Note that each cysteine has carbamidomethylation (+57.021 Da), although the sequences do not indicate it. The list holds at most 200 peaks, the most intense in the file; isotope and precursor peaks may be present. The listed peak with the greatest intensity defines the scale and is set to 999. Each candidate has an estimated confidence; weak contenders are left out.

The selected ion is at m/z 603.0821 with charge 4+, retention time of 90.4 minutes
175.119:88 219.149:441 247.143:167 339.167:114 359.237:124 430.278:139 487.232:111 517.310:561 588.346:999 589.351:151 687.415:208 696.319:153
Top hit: FVADEELVHLLLDEVVASAALR (probable)
Theoretical neutral mass: 2408.2951 Da
Precursor error: +1.7 ppm
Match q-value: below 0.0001
Organism: Homo sapiens
Measured neutral mass: 2408.299 Da
Annotated peaks: y1 = 175.119, a2 = 219.149, b2 = 247.143, y3 = 359.237, y4 = 430.278, y5 = 517.310, y6 = 588.346, y6 iso1 = 589.351, y7 = 687.415

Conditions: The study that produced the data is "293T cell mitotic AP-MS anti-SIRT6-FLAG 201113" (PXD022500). The sample analysed here came from Homo sapiens. Sample details: strain: HEK293T; material: cells; treatment: paclitaxel (mitotic arrest); time: mitosis; medium: DMEM with 10% fetal bovine serum; extract: anti-FLAG immunoprecipitation, in-gel digest. Digestion: trypsin. Data were collected with HCD fragmentation on Q Exactive HF.